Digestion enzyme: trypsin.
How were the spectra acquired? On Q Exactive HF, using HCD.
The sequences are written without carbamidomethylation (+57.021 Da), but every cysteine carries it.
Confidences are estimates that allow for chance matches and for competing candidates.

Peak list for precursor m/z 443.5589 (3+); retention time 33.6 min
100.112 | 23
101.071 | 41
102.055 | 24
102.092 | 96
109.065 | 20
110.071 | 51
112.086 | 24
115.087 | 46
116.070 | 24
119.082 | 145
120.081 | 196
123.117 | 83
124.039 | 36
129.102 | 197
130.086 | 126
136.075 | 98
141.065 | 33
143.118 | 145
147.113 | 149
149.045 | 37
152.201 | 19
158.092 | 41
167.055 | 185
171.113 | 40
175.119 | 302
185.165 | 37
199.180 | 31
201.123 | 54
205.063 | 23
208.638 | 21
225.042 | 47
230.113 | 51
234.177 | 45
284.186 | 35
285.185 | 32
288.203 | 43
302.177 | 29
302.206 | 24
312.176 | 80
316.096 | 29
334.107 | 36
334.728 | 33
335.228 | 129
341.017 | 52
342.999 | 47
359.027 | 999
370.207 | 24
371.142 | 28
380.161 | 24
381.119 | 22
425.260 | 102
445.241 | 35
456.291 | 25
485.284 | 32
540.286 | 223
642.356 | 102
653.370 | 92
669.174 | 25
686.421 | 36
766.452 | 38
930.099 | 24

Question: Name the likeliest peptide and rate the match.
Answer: TQGM[+15.9949]ELLDIHR, 0.99

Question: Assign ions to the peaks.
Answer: y1 (175.119), y2 (312.176), y3 (425.260), y4 (540.286), y5 (653.370), y6 (766.452), b2 (230.113), y1-NH3 (158.092), int(GM[+15.9949]E-H2O) (316.096), int(GM[+15.9949]E) (334.107), Imm-Q (101.071), Imm-E (102.055), Imm-H (110.071), Imm-R-NH3 (112.086)